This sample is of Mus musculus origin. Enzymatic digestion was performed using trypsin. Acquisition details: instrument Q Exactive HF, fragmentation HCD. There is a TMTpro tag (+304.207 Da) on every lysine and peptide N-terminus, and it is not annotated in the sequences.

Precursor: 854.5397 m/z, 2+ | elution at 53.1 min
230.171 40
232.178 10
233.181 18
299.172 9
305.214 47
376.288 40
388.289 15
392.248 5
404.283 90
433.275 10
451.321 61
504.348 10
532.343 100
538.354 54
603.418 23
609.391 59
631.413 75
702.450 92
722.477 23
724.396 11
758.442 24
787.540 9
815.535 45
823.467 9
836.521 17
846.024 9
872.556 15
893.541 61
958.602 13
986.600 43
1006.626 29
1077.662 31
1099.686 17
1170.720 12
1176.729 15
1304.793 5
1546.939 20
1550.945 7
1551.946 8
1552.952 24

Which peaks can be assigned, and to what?
451.321 [y1]; 538.354 [y2]; 609.391 [y3]; 722.477 [y4]; 836.521 [y5]; 893.541 [y6]; 1006.626 [y7]; 1077.662 [y8]; 1176.729 [y9]; 1304.793 [y10]; 404.283 [b1]; 532.343 [b2]; 631.413 [b3]; 702.450 [b4]; 815.535 [b5]; 872.556 [b6]; 986.600 [b7]; 1099.686 [b8]; 1170.720 [b9]; 376.288 [a1]; 504.348 [a2]; 603.418 [a3]; 787.540 [a5]; 958.602 [a7]; 846.024 [precursor-NH3 2+]; 299.172 [int(QVA)]; 305.214 [tag ion]

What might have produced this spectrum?
VQVALGNIASK (confidence 99%)

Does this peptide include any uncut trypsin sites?
Zero.